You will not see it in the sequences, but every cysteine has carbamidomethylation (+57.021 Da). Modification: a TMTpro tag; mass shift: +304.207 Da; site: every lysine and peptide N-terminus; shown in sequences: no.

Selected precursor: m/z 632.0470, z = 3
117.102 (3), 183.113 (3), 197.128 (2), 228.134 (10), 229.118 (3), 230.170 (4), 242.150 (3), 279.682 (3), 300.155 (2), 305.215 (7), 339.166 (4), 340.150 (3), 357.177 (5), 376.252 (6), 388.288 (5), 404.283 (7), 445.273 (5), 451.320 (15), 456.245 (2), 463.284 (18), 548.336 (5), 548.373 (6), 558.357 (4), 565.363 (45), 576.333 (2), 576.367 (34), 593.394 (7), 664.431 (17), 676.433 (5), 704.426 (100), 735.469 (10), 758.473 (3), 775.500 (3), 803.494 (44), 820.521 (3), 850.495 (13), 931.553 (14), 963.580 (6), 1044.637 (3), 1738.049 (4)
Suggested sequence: ASLQVQLDAVNK, very strong
Molecular formula: C71[13C]14H146N18[15N]4O25; Calculated mass: 1893.1181 Da; Mass error: +0.6 ppm; Share of listed intensity explained: 88%; Taxon: Rattus norvegicus; Precursor neutral mass: 1893.119 Da
Annotation:
117.102 3 ?
183.113 3 ?
197.128 2 ?
228.134 10 int QV
229.118 3 int LD
230.170 4 ?
242.150 3 int LQ
279.682 3 ?
300.155 2 int LDA
305.215 7 intact tag
339.166 4 ?
340.150 3 ?
357.177 5 int QLD
376.252 6 b1
388.288 5 ?
404.283 7 ?
445.273 5 b2-H2O
451.320 15 y1
456.245 2 int VQLD
463.284 18 b2
548.336 5 y2-NH3
548.373 6 a3
558.357 4 b3-H2O
565.363 45 y2
576.333 2 ?
576.367 34 b3
593.394 7 ?
664.431 17 y3
676.433 5 a4
704.426 100 b4
735.469 10 y4
758.473 3 ?
775.500 3 a5
803.494 44 b5
820.521 3 ?
850.495 13 y5
931.553 14 b6
963.580 6 y6
1044.637 3 b7
1738.049 4 ?

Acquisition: The specimen is from Rattus norvegicus. Sample details: material: hippocampus; time: young adult (8 weeks old at start); tmt mix: ethanol gavage and water gavage rats; fraction: 8. Protease: trypsin. Acquired on Q Exactive HF.